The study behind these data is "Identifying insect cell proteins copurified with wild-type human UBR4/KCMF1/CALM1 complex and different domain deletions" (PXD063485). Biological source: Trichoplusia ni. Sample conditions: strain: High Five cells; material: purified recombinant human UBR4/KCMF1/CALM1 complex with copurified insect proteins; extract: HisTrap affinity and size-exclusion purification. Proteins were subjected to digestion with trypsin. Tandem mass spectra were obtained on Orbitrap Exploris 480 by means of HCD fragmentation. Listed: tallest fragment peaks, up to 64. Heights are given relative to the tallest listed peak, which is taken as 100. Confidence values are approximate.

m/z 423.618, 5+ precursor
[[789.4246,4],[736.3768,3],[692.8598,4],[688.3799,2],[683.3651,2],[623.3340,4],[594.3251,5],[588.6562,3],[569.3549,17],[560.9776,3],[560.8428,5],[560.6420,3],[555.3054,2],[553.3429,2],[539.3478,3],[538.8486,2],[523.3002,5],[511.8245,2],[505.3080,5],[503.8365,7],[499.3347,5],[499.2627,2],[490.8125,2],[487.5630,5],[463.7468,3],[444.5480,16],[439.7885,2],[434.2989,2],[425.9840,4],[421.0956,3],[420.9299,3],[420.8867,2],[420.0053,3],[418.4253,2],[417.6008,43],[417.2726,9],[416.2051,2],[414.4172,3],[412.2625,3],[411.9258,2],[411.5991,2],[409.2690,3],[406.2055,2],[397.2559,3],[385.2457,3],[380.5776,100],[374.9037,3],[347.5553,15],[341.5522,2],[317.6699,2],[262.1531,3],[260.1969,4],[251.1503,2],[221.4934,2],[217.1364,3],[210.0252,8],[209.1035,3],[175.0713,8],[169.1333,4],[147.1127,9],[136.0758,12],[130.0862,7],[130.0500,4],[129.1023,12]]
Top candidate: MDSTLRLYHAHTYQHLK
Probability: 90%
Mods: none; Molecular formula: C94H144N28O26S; Bonds covered: 10 of 16; Source protein: JNK-interacting protein 3 (LOC113506656, A0A7E5WWT9); Protein's organism: Trichoplusia ni; Precursor neutral mass: 2113.054 Da
Fragment annotation:
[[789.4246,4] "y6",[736.3768,3] "n/a",[692.8598,4] "n/a",[688.3799,2] "y5",[683.3651,2] "n/a",[623.3340,4] "y15+++",[594.3251,5] "y14+++",[588.6562,3] "n/a",[569.3549,17] "n/a",[560.9776,3] "y13+++ iso1",[560.8428,5] "n/a",[560.6420,3] "y13+++",[555.3054,2] "n/a",[553.3429,2] "n/a",[539.3478,3] "n/a",[538.8486,2] "n/a",[523.3002,5] "n/a",[511.8245,2] "n/a",[505.3080,5] "n/a",[503.8365,7] "n/a",[499.3347,5] "n/a",[499.2627,2] "y8++",[490.8125,2] "n/a",[487.5630,5] "n/a",[463.7468,3] "y7++",[444.5480,16] "n/a",[439.7885,2] "n/a",[434.2989,2] "n/a",[425.9840,4] "n/a",[421.0956,3] "n/a",[420.9299,3] "n/a",[420.8867,2] "n/a",[420.0053,3] "n/a",[418.4253,2] "n/a",[417.6008,43] "n/a",[417.2726,9] "n/a",[416.2051,2] "n/a",[414.4172,3] "n/a",[412.2625,3] "n/a",[411.9258,2] "n/a",[411.5991,2] "n/a",[409.2690,3] "n/a",[406.2055,2] "n/a",[397.2559,3] "y3",[385.2457,3] "n/a",[380.5776,100] "n/a",[374.9037,3] "n/a",[347.5553,15] "n/a",[341.5522,2] "n/a",[317.6699,2] "n/a",[262.1531,3] "n/a",[260.1969,4] "y2",[251.1503,2] "n/a",[221.4934,2] "n/a",[217.1364,3] "n/a",[210.0252,8] "n/a",[209.1035,3] "n/a",[175.0713,8] "n/a",[169.1333,4] "n/a",[147.1127,9] "y1",[136.0758,12] "imm(Y)",[130.0862,7] "y1-NH3",[130.0500,4] "n/a",[129.1023,12] "y1-H2O"]